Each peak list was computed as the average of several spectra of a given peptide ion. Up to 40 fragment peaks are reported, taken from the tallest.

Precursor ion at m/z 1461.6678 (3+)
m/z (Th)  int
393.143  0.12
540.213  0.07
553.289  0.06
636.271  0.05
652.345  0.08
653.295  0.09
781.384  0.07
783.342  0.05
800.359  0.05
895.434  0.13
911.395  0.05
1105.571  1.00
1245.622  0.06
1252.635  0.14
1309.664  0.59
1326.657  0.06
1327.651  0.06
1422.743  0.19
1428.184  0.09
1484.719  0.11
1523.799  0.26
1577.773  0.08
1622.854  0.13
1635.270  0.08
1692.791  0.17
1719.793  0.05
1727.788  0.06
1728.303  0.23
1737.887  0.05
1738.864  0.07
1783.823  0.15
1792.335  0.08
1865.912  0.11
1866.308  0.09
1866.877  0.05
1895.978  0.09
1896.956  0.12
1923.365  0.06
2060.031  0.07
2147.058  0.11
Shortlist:
- LFYNDFQADDADLSDYTN[Deamidated]KSYGTDVTLGFPINEYNSLR: 0.99
Modified residues: deamidation on N18 | Elemental formula: C196H280N46O69 | Cleavages seen: 21 of 37
Fragment assignments: [(1105.571, "y9"), (1309.664, "y11"), (1523.799, "y13"), (1728.303, "y31++"), (1422.743, "y12"), (1692.791, "y30++"), (1783.823, "y32-NH3++"), (1252.635, "y10"), (1622.854, "y14"), (895.434, "y7"), (1896.956, "y17 isotope"), (393.143, "YND internal"), (1484.719, "y26++"), (1428.184, "y25++"), (1895.978, "y17"), (653.295, "b5"), (652.345, "y5"), (1577.773, "y28++"), (1635.270, "y29++"), (1792.335, "y32++"), (1738.864, "y15 isotope"), (781.384, "y6"), (540.213, "FYND internal"), (553.289, "y9++"), (1245.622, "y22++"), (1923.365, "y34++"), (1719.793, "y31-NH3++"), (636.271, "b5-NH3"), (783.342, "b6-NH3"), (1737.887, "y15"), (800.359, "b6"), (911.395, "b7-NH3")]

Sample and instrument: The sample material stems from Escherichia coli. Fragmentation by HCD.